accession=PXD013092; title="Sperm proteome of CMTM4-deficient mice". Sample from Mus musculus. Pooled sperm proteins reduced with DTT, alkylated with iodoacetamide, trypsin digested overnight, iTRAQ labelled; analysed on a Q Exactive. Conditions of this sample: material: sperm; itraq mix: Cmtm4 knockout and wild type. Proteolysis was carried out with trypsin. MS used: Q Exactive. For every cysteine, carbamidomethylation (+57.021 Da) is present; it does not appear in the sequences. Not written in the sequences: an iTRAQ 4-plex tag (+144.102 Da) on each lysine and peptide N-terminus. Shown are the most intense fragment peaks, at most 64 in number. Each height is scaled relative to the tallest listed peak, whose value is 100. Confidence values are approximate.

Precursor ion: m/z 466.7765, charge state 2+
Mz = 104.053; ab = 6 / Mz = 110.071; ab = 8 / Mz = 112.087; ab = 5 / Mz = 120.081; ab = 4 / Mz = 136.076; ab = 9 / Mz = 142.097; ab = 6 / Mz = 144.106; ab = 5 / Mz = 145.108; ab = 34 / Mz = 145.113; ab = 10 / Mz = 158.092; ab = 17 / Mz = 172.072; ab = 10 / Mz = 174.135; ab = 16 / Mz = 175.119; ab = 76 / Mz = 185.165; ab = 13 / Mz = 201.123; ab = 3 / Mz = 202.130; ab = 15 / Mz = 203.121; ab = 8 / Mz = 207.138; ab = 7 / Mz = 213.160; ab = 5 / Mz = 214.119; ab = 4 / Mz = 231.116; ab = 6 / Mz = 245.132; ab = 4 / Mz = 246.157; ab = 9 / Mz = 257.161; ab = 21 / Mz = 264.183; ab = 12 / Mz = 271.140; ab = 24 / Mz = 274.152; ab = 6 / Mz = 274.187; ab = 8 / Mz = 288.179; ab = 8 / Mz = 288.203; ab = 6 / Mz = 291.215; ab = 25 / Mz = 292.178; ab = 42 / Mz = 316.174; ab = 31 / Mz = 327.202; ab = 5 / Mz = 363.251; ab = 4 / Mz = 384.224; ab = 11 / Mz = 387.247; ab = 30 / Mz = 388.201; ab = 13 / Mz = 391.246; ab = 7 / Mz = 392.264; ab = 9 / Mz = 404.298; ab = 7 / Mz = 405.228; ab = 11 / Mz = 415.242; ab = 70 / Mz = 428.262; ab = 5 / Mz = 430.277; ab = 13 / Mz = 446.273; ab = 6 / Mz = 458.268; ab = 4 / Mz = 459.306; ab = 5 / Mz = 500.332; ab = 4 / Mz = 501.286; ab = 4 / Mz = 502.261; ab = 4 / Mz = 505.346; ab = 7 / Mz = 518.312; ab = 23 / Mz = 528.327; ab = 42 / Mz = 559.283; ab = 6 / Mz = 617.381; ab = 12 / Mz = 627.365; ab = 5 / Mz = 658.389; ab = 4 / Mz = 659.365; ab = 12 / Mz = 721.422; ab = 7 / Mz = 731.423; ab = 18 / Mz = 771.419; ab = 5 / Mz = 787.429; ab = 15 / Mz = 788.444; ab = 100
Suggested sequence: GNVIMVR, confident
Modifications: only the fixed ones | Molecular formula: C37[13C]3H73N12[15N]O10S | Monoisotopic mass: 931.5395 Da | Error: -1.1 ppm | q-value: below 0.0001 | Protein: Ankyrin-1 (Ank1, Q02357) | Position in protein: 246-252 | Species: Mus musculus | Observed mass: 931.538 Da | Order not fixed by the main ion series: none
Assigned peaks:
Mz = 104.053; ab = 6; assignment = imm. M / Mz = 110.071; ab = 8; assignment = n/a / Mz = 112.087; ab = 5; assignment = imm. R-17 / Mz = 120.081; ab = 4; assignment = n/a / Mz = 136.076; ab = 9; assignment = n/a / Mz = 142.097; ab = 6; assignment = n/a / Mz = 144.106; ab = 5; assignment = n/a / Mz = 145.108; ab = 34; assignment = intact tag / Mz = 145.113; ab = 10; assignment = n/a / Mz = 158.092; ab = 17; assignment = y1-17 / Mz = 172.072; ab = 10; assignment = n/a / Mz = 174.135; ab = 16; assignment = a1 / Mz = 175.119; ab = 76; assignment = y1 / Mz = 185.165; ab = 13; assignment = int(VI-28) / Mz = 201.123; ab = 3; assignment = n/a / Mz = 202.130; ab = 15; assignment = b1 / Mz = 203.121; ab = 8; assignment = int(MV-28) / Mz = 207.138; ab = 7; assignment = n/a / Mz = 213.160; ab = 5; assignment = int(VI) / Mz = 214.119; ab = 4; assignment = int(NV) / Mz = 231.116; ab = 6; assignment = int(MV) / Mz = 245.132; ab = 4; assignment = int(IM) / Mz = 246.157; ab = 9; assignment = n/a / Mz = 257.161; ab = 21; assignment = y2-17 / Mz = 264.183; ab = 12; assignment = n/a / Mz = 271.140; ab = 24; assignment = n/a / Mz = 274.152; ab = 6; assignment = n/a / Mz = 274.187; ab = 8; assignment = y2 / Mz = 288.179; ab = 8; assignment = a2 / Mz = 288.203; ab = 6; assignment = n/a / Mz = 291.215; ab = 25; assignment = n/a / Mz = 292.178; ab = 42; assignment = n/a / Mz = 316.174; ab = 31; assignment = b2 / Mz = 327.202; ab = 5; assignment = int(NVI) / Mz = 363.251; ab = 4; assignment = n/a / Mz = 384.224; ab = 11; assignment = n/a / Mz = 387.247; ab = 30; assignment = a3 / Mz = 388.201; ab = 13; assignment = y3-17 / Mz = 391.246; ab = 7; assignment = n/a / Mz = 392.264; ab = 9; assignment = n/a / Mz = 404.298; ab = 7; assignment = n/a / Mz = 405.228; ab = 11; assignment = y3 / Mz = 415.242; ab = 70; assignment = b3 / Mz = 428.262; ab = 5; assignment = n/a / Mz = 430.277; ab = 13; assignment = n/a / Mz = 446.273; ab = 6; assignment = n/a / Mz = 458.268; ab = 4; assignment = precursor-17^2+ / Mz = 459.306; ab = 5; assignment = n/a / Mz = 500.332; ab = 4; assignment = a4 / Mz = 501.286; ab = 4; assignment = y4-17 / Mz = 502.261; ab = 4; assignment = n/a / Mz = 505.346; ab = 7; assignment = n/a / Mz = 518.312; ab = 23; assignment = y4 / Mz = 528.327; ab = 42; assignment = b4 / Mz = 559.283; ab = 6; assignment = n/a / Mz = 617.381; ab = 12; assignment = y5 / Mz = 627.365; ab = 5; assignment = n/a / Mz = 658.389; ab = 4; assignment = n/a / Mz = 659.365; ab = 12; assignment = b5 / Mz = 721.422; ab = 7; assignment = n/a / Mz = 731.423; ab = 18; assignment = y6 / Mz = 771.419; ab = 5; assignment = n/a / Mz = 787.429; ab = 15; assignment = n/a / Mz = 788.444; ab = 100; assignment = n/a